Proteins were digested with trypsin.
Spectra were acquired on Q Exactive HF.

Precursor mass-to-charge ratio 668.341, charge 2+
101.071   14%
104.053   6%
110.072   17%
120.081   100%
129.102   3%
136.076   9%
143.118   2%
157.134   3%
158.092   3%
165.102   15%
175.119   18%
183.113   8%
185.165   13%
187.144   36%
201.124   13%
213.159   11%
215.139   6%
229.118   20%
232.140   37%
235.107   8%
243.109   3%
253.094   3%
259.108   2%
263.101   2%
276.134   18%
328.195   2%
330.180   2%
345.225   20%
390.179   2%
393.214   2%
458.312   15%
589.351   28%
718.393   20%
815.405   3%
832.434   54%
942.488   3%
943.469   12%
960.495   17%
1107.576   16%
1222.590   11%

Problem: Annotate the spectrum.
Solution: 175.12 (y1) | 232.14 (y2) | 345.23 (y3) | 458.31 (y4) | 589.35 (y5) | 718.39 (y6) | 832.43 (y7) | 960.50 (y8) | 1222.59 (y10) | 229.12 (b2) | 158.09 (y1-NH3) | 328.20 (y3-NH3) | 815.41 (y7-NH3) | 942.49 (y8-H2O) | 943.47 (y8-NH3) | 201.12 (a2) | 235.11 (internal-DF-CO) | 243.11 (internal-QN) | 263.10 (internal-DF) | 276.13 (internal-FQ) | 390.18 (internal-FQN) | 101.07 (imm(Q)) | 104.05 (imm(M)) | 120.08 (imm(F))

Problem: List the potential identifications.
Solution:
  LDFQNEMLLGR (0.99)

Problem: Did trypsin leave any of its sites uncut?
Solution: Zero.

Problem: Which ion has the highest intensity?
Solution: m/z 120.081 is imm(F): the immonium ion of phenylalanine.

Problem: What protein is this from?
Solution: DUF917 domain-containing protein (NMQ05_01570, A0ACD4B6C6, Microbacterium maritypicum), residues 286 to 296 (not unique: other genes encoding it, 3).